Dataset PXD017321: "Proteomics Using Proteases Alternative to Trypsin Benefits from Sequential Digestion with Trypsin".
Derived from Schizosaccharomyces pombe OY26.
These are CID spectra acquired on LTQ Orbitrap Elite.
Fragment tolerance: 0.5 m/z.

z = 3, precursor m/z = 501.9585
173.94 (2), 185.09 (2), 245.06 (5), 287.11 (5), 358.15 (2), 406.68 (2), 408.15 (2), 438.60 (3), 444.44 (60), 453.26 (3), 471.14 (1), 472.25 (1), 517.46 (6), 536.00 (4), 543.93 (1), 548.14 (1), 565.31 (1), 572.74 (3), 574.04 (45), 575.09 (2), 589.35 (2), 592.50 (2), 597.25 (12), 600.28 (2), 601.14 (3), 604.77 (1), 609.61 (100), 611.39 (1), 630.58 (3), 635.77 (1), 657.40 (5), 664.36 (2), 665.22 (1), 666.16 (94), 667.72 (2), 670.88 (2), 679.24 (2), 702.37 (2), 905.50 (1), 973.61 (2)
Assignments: 173.94 is b1, 245.06 is y2, 287.11 is b2, 358.15 is b3, 406.68 is y10^3, 444.44 is y11^3 or y7-H2O^2, 517.46 is y8^2, 574.04 is y9^2, 609.61 is y10^2, 630.58 is b10^2, 666.16 is y11^2, 905.50 is y7
Suggested sequence: (+42.01)-MLALKLQKKYPE [99%]
Mass error: +0.4 ppm; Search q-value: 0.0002; Protein match: Fimbrin (fim1, O59945); Residues: 1-12; Taxon: Schizosaccharomyces pombe; Observed mass: 1502.854 Da; Order taken from the database: L6-Y10, P11-E12